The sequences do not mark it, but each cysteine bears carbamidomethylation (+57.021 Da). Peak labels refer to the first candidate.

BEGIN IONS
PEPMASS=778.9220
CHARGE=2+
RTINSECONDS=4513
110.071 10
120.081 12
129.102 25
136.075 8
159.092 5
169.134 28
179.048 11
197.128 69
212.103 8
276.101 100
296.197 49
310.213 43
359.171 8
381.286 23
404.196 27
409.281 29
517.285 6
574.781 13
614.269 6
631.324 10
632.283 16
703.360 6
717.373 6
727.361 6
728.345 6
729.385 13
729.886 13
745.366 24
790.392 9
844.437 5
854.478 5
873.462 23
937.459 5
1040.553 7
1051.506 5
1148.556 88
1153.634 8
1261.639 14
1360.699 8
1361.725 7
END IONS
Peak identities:
179.048	y1
276.101	y2
404.196	y3
517.285	y4
703.360	y5
790.392	y6
937.459	y7
1051.506	y8
1148.556	y9
574.781	y9²⁺
1261.639	y10
631.324	y10²⁺
1360.699	y11
729.385	y12²⁺
197.128	b2
296.197	b3
409.281	b4
854.478	b8
1040.553	b9
1153.634	b10
169.134	a2
381.286	a4
212.103	int(PN)
310.213	int(PVL)
359.171	int(PNF)
632.283	int(PNFSW)
745.366	int(PNFSWI)
120.081	immonium F
159.092	immonium W
729.886	y12²⁺ isotope
Match: VPVLPNFSWIKPC
How sure: 99%
Explained intensity: 87%
Cleavages seen: 12 of 12
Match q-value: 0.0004
Neutral mass: 1555.829 Da
Specificity: one end was not made by the enzyme

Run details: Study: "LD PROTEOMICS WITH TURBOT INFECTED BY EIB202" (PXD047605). The biological material was derived from Scophthalmus maximus. The sample: material: liver lipid droplets; time: 48 hours post-injection; treatment: PBS injection (control). Enzyme used for proteolysis: trypsin. Spectra from Q Exactive HF, fragmentation method HCD.